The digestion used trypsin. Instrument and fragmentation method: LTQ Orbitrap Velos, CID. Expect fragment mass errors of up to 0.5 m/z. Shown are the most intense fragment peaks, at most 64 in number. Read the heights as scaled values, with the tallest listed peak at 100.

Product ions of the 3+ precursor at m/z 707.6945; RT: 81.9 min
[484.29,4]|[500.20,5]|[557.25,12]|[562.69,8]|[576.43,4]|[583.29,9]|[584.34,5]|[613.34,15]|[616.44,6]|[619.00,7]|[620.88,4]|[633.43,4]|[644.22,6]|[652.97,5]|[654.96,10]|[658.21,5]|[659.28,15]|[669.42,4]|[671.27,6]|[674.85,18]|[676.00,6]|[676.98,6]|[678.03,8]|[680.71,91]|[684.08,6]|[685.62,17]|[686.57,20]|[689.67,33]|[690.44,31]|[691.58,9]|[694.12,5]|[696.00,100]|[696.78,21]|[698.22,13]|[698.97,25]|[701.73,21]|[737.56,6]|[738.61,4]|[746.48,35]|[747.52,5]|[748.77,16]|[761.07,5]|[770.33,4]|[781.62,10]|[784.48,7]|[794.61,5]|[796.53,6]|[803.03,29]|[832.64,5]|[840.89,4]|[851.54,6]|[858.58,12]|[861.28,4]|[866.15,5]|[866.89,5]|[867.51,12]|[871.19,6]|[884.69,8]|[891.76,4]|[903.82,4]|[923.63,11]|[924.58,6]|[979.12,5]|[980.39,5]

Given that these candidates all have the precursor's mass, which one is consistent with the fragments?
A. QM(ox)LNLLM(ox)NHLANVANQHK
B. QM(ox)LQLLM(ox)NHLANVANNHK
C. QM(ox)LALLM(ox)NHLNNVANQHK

Best fit: B

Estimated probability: 0.99
Peaks accounted for: 746.48 [y13++], 689.67 [y12++], 803.03 [y14++], 701.73 [p-H2O+++], 613.34 [b5-NH3], 659.28 [b17+++], 867.51 [y8], 923.63 [y16++], 583.29 [y5]